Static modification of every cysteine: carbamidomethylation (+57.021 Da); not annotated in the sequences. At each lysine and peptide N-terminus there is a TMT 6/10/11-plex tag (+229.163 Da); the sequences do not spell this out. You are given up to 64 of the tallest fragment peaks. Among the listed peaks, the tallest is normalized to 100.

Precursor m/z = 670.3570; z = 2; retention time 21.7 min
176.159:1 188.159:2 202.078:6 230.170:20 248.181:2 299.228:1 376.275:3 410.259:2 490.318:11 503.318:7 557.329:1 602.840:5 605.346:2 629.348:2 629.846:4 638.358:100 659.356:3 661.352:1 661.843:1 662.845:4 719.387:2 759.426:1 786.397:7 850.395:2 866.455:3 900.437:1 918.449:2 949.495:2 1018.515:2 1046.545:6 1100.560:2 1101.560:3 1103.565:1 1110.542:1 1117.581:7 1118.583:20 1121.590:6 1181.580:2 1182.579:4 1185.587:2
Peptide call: PM[+15.9949]FNDNK, probable, 85% or something else, outside chance, 15%
Mods: oxidation on M2; Calculated mass: 1338.7008 Da; Precursor error: -1.0 ppm; Measured neutral mass: 1338.699 Da; Order not fixed by the main ion series: P1-M2
Fragment ions: 230.170 tag ion, 299.228 a_1, 376.275 y_1, 410.259 b_2-CH4SO, 490.318 y_2, 557.329 b_3-CH4SO, 605.346 y_3, 638.358 precursor-CH4SO^2, 661.352 precursor-H2O^2, 661.843 precursor-NH3^2, 719.387 y_4, 786.397 b_5-CH4SO, 850.395 b_5, 866.455 y_5, 900.437 b_6-CH4SO, 949.495 y_6-CH4SO

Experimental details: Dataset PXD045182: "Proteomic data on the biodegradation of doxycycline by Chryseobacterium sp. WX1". Organism(s): Chryseobacterium sp. P567. Conditions of this sample: strain: WX1; material: cells; time: 24 h; medium: doxycycline degradation medium. The digestion used trypsin. MS instrument: Orbitrap Exploris 480 | fragmentation: HCD.